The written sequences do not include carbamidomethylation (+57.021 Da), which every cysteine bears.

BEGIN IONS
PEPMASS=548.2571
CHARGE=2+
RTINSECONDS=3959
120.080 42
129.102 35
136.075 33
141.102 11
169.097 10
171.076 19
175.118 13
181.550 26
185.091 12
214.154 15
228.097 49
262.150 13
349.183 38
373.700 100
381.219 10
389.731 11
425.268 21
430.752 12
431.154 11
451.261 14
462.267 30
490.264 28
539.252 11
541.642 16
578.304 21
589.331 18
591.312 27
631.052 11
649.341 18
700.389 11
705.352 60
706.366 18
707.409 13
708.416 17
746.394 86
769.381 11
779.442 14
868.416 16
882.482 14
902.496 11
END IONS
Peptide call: (ac)-AGGYNELSSR
Probability correct: 99%
Other possibilities: none in contention
Mods: acetylation on the N-terminus
Calculated monoisotopic mass: 1094.4993 Da
Explained intensity: 33%
Backbone bonds with an ion: 8 of 9
Source protein: Sp140 nuclear body protein (Sp140, Q6NSQ5)
Species: Mus musculus
Residues the ladder does not order: A1-G2
Ion assignments:
- immonium Y, 136.075
- b2, 171.076
- y1, 175.118
- b3, 228.097
- y2, 262.150
- y3, 349.183
- y4, 462.267
- p-18^2, 539.252
- y5, 591.312
- y6, 705.352
- y7, 868.416

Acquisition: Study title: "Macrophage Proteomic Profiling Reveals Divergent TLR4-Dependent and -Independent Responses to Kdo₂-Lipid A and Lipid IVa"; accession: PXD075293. The origin of the sample is Mus musculus. Recorded for this sample: strain: immortalized bone-marrow-derived macrophages (iBMDM); material: cells; genotype: wild type; treatment: Pam3CSK4 priming then transfected Kdo2-lipid A (double stimulation); time: 6 h priming then 24 h transfection. For digestion, trypsin was used. Fragmentation by HCD; spectra measured on LTQ Orbitrap Elite.